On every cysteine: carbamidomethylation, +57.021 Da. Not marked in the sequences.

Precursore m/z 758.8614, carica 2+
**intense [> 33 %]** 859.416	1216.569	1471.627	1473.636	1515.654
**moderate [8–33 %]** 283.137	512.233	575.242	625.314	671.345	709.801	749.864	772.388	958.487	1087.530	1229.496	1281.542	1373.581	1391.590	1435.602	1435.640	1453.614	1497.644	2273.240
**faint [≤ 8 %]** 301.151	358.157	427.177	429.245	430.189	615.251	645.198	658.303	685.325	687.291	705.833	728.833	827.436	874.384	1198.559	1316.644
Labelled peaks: {"1216.569": "y10", "859.416": "y7", "512.233": "y4", "958.487": "y8", "1087.530": "y9", "772.388": "y6", "625.314": "y5", "283.137": "b3-H2O", "749.864": "prec-H2O++", "430.189": "b4", "301.151": "b3", "1198.559": "y10-H2O", "658.303": "b6", "874.384": "b8-H2O"}
Candidate: NSVEEVSFISYDK (99%)
Molecular formula: C67H101N15O25 | Calculated monoisotopic mass: 1515.7093 Da | Precursor error: -0.7 ppm | Matched intensity: 35% | Measured neutral mass: 1515.708 Da | Stretches of unproven order: N1-V3, S10-K13

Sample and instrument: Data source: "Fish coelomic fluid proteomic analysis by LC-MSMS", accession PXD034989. Digested with trypsin. Run on timsTOF Pro.